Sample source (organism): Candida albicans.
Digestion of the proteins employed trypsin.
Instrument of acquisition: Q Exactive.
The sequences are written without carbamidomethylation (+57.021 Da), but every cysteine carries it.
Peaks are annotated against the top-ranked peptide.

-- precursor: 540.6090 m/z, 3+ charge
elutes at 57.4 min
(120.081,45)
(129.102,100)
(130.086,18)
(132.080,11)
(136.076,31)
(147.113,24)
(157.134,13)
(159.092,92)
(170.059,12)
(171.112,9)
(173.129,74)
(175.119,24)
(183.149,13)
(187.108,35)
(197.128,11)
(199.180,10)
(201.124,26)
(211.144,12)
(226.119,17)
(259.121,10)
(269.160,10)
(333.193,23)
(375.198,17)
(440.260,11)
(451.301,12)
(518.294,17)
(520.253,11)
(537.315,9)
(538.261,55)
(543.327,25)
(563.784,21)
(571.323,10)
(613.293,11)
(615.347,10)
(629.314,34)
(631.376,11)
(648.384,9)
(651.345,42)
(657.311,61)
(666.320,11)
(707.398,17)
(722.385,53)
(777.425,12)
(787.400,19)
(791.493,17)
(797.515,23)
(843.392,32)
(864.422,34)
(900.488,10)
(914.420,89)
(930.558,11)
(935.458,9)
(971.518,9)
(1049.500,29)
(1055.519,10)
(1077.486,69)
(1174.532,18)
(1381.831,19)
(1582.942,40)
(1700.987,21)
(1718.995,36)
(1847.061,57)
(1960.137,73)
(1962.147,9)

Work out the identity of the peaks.
120.081: imm(F); 129.102: y1-18; 130.086: y1-17; 136.076: imm(Y); 147.113: y1; 159.092: imm(W); 333.193: y2; 520.253: b4; 543.327: y4; 629.314: a5; 657.311: b5; 666.320: y10-17^2; 777.425: y6; 843.392: b6; 914.420: b7; 1049.500: a8; 1077.486: b8; 1174.532: b9

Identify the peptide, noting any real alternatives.
DRFTHWAYPLWK, probability 0.99
Apparently also in the isolation window: SILGAHSIKELVDQLKRPR/4 at m/z 540.82, with 175.119: y1; 201.124: b2; 797.515: y6; 1381.831: y11; 1718.995: y14; 1847.061: y16; 1960.137: y17